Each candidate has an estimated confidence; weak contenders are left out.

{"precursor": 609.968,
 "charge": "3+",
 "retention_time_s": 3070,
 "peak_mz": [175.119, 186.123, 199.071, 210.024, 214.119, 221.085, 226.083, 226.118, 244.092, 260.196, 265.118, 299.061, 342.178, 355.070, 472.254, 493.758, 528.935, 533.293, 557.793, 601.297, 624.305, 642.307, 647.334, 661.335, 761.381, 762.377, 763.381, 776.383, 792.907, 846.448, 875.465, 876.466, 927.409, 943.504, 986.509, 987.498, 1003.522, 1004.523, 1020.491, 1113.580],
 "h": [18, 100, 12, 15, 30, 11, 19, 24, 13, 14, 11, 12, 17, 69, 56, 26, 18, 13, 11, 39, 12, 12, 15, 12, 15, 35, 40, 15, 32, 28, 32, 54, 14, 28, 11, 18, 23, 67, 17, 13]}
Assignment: ENPQLDTSPPC(+57.02)LGGSKK - 60%
Neutral mass: 1826.882 Da
Fragment assignments: 226.08 b2-H2O, 244.09 b2, 472.25 y9 2+, 528.94 y15 3+, 792.91 y15 2+, 846.45 y8, 943.50 y9, 1113.58 y11-H2O

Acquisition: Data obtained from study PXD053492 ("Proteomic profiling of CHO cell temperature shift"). Sample species: Cricetulus griseus. Protein digestion was performed with trypsin. How were the spectra acquired? On Orbitrap Eclipse, using HCD.